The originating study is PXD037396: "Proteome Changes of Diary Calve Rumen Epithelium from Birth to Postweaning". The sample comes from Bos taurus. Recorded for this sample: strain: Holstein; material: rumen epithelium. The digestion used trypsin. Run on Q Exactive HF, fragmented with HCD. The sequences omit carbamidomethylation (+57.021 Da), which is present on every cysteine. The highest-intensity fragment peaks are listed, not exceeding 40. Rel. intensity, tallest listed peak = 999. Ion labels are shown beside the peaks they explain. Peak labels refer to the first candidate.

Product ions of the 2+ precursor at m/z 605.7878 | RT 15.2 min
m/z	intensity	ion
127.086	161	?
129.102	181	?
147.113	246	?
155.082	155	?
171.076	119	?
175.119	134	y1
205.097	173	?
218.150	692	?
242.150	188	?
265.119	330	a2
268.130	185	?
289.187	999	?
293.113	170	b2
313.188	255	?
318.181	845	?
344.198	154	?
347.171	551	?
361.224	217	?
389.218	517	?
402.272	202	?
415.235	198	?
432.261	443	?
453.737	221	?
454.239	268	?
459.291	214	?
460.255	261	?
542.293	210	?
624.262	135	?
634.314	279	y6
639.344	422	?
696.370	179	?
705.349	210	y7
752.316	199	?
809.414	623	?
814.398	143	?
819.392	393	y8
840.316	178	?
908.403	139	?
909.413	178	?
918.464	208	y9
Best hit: EYVNAGEVSSR
Posterior probability: 90%
Not ruled out: none in contention
Modified residues: none; Molecular formula: C50H79N15O20; Calculated mass: 1209.5626 Da; Share of listed intensity explained: 15%; Neutral mass: 1209.561 Da